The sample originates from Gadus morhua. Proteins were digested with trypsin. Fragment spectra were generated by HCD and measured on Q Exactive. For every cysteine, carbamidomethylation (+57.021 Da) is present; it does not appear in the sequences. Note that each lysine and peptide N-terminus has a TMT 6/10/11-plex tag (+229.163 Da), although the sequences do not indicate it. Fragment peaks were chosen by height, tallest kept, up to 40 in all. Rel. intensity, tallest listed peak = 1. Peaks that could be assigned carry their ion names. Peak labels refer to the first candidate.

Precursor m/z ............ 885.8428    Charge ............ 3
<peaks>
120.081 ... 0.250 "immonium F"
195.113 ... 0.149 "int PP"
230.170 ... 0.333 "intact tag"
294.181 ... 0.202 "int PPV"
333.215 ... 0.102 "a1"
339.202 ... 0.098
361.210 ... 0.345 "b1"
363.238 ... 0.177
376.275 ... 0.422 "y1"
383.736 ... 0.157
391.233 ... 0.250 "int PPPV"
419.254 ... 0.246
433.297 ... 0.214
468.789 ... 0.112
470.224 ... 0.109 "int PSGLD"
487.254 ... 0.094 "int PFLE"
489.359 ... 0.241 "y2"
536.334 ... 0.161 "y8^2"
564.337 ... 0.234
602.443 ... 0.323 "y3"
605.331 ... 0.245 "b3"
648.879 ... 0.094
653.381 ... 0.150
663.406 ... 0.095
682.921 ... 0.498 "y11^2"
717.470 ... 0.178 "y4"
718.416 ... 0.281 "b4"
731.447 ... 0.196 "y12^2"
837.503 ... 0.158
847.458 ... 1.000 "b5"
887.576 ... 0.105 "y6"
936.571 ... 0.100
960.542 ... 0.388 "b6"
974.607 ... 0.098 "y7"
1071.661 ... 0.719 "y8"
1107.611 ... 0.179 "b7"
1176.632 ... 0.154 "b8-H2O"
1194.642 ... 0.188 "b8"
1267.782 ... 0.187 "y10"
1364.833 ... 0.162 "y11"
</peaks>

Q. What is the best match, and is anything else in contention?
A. MPFLEIFSPPPVPSGLDLLK, almost certain, 99%

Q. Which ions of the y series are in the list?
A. y1, y2, y3, y4, y6, y7, y8, y10, y11 and y12.

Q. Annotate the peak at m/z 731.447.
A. m/z 731.447 represents y12^2, namely the last 12 residues (PPPVPSGLDLLK), charge 2+.

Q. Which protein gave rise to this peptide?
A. Sulfotransferase (LOC115530703, A0A8C4Z434), residues 92 to 111.

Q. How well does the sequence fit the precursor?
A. The calculated m/z is 885.8460, so the error is -3.7 ppm.